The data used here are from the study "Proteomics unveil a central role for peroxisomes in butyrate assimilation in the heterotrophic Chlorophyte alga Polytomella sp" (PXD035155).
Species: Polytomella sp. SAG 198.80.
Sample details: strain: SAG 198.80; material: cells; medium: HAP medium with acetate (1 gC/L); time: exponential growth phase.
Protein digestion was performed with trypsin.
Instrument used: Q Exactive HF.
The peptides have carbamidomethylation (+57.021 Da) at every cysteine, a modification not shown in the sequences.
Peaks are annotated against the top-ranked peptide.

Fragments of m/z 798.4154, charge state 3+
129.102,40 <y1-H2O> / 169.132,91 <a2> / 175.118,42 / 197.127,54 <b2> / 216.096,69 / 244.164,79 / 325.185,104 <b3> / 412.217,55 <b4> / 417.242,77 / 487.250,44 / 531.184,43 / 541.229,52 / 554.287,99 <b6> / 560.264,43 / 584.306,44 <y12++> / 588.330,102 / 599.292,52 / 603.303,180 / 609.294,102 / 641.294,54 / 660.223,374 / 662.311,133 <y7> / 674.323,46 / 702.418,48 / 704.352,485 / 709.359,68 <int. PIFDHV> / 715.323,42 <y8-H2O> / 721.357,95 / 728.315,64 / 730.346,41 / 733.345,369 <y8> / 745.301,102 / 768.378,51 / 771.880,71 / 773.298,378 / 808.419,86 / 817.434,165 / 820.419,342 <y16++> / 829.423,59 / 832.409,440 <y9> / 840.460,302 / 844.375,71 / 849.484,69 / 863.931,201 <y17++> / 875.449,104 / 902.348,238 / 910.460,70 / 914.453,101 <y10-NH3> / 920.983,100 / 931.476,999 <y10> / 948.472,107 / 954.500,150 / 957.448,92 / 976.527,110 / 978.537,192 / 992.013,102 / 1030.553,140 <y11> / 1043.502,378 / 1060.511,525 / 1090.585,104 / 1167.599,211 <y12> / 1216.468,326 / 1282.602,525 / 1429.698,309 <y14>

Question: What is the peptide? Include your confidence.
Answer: PVQSAALSPIFDHVVVAGGQDASK
Posterior probability: 98%

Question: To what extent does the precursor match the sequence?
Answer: With a calculated m/z of 798.4202, the error comes to -6.0 ppm.

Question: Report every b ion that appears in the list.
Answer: b2, b3, b4 and b6.

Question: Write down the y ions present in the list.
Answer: y7, y8, y9, y10, y11, y12, y14, y16 and y17.

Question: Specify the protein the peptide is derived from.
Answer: Eukaryotic translation initiation factor 3 subunit I (PPAR00522_LOCUS12993, A0A7S0V0Y0, Polytomella parva), residues 239 to 262.